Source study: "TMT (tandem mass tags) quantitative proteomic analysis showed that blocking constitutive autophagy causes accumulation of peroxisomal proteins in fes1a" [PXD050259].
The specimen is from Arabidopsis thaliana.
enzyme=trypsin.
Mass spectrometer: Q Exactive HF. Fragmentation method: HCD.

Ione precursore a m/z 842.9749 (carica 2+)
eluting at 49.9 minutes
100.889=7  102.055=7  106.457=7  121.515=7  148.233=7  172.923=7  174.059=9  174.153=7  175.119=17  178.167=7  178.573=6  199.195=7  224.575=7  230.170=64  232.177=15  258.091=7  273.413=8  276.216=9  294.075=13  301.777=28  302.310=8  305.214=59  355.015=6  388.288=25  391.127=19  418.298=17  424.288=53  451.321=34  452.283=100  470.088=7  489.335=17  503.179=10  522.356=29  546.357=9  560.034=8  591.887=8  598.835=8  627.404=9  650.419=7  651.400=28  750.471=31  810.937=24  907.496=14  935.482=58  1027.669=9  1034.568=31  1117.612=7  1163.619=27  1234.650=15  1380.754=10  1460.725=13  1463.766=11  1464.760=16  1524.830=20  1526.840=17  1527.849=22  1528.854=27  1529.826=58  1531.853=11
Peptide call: (ac)-MEEAK(tmtpro)VEAK(tmtpro)
Confidence: high
Runners-up: none
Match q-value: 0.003; From protein: Guanosine deaminase (GSDA, Q94BU8); Location: 1-9; Order taken from the database: none
Interpreted peaks: 305.214 tag ion, 935.482 b5, 451.321 y1, 750.471 y4, 1034.568 b6, 522.356 y2, 651.400 y3, 1234.650 b8, 503.179 b4, 174.059 b1, 627.404 y6(2+), 591.887 y5(2+), 102.055 immonium E